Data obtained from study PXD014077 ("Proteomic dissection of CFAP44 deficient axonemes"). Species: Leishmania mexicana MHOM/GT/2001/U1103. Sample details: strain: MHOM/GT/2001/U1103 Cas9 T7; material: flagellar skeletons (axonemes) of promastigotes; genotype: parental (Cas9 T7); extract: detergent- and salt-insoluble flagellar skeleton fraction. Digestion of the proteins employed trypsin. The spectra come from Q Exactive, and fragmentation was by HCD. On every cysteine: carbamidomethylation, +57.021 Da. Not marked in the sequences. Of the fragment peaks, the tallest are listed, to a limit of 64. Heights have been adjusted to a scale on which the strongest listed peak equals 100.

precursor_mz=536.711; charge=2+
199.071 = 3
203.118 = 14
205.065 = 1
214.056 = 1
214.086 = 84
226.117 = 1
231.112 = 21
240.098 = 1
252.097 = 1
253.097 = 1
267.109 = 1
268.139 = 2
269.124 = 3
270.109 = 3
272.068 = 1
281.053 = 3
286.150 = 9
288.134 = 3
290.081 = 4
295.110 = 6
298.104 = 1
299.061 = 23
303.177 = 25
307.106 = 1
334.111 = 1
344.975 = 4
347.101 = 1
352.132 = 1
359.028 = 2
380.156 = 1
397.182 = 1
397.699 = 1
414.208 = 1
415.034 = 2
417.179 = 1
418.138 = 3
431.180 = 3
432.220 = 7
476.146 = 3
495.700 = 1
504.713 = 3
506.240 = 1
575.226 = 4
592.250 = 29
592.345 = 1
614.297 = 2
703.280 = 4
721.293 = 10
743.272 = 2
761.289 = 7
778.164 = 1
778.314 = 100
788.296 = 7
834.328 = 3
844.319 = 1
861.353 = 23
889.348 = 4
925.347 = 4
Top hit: FM[Oxidation]GECEQR, probability 0.99
Formula: C42H65N13O16S2; Monoisotopic mass: 1071.4114 Da; Explained intensity: 60%; Backbone bonds with an ion: 6 of 7; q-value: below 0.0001; Organism: Leishmania mexicana; Order not shown by the fragments: Q7-R8
Ion assignments:
199.071 = 3 [?]
203.118 = 14 [?]
205.065 = 1 [M[Oxidation]G internal]
214.056 = 1 [?]
214.086 = 84 [?]
226.117 = 1 [?]
231.112 = 21 [b2-CH4SO]
240.098 = 1 [?]
252.097 = 1 [?]
253.097 = 1 [?]
267.109 = 1 [?]
268.139 = 2 [?]
269.124 = 3 [?]
270.109 = 3 [?]
272.068 = 1 [EC-H2O internal]
281.053 = 3 [?]
286.150 = 9 [y2-NH3]
288.134 = 3 [b3-CH4SO]
290.081 = 4 [EC internal]
295.110 = 6 [b2]
298.104 = 1 [?]
299.061 = 23 [?]
303.177 = 25 [y2]
307.106 = 1 [?]
334.111 = 1 [?]
344.975 = 4 [?]
347.101 = 1 [GEC internal]
352.132 = 1 [b3]
359.028 = 2 [?]
380.156 = 1 [?]
397.182 = 1 [?]
397.699 = 1 [?]
414.208 = 1 [y3-H2O]
415.034 = 2 [?]
417.179 = 1 [b4-CH4SO]
418.138 = 3 [CEQ internal]
431.180 = 3 [?]
432.220 = 7 [y3]
476.146 = 3 [GECE internal]
495.700 = 1 [?]
504.713 = 3 [p-CH4SO++]
506.240 = 1 [?]
575.226 = 4 [y4-NH3]
592.250 = 29 [y4]
592.345 = 1 [?]
614.297 = 2 [?]
703.280 = 4 [y5-H2O]
721.293 = 10 [y5]
743.272 = 2 [?]
761.289 = 7 [y6-NH3]
778.164 = 1 [?]
778.314 = 100 [y6]
788.296 = 7 [?]
834.328 = 3 [?]
844.319 = 1 [?]
861.353 = 23 [y7-CH4SO]
889.348 = 4 [?]
925.347 = 4 [y7]